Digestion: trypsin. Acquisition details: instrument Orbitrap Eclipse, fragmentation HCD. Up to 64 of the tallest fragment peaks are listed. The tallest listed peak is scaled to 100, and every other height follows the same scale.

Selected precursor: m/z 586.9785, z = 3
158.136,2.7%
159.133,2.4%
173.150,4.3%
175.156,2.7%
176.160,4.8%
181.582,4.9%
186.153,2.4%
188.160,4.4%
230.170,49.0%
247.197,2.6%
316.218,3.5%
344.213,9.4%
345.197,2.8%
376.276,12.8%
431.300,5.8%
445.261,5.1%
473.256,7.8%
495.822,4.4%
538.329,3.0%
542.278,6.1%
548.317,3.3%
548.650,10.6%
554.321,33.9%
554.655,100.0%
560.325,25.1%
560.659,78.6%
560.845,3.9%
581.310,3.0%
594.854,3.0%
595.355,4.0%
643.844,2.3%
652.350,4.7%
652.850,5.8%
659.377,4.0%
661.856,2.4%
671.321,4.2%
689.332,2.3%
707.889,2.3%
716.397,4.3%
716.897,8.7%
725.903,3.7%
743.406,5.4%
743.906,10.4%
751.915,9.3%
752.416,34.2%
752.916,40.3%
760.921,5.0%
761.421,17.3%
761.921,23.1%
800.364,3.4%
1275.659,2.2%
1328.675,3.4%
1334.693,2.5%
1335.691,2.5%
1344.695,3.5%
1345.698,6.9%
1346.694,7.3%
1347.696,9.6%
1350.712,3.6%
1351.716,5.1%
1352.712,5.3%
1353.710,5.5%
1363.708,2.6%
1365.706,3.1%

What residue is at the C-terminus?
K, that is, lysine.

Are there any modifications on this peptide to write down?
Yes. To report: a TMT 6/10/11-plex tag on the N-terminus, phosphorylation on S3, a TMT 6/10/11-plex tag on K7 and a TMT 6/10/11-plex tag on K8.

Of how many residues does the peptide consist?
Residues: 8.

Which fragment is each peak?
y1+ +K[+229.1629] 376.276
y3++ +QK[+229.1629] 431.300
y4++ +E 495.822
y6++ +S[+79.9663]E 643.844
b1+ +[+229.1629]-N 344.213
b2+ +E 473.256
y6-H3PO4++ 594.854
y7-H3PO4++ 659.377
b3-H3PO4+ 542.278
b4-H3PO4+ 671.321
b5-H3PO4+ 800.364
a1+ 316.218
a2+ 445.261
p-H3PO4+++ 554.321
p-NH3+++ 581.310
tag ion 230.170
y6-H3PO4++ M+1 595.355

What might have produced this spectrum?
[+229.1629]-NES[+79.9663]EEQK[+229.1629]K[+229.1629], probability 0.99

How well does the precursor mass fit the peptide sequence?
Theoretical m/z = 586.9796, thus error = -1.9 ppm.

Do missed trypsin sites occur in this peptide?
missed=1; after K7.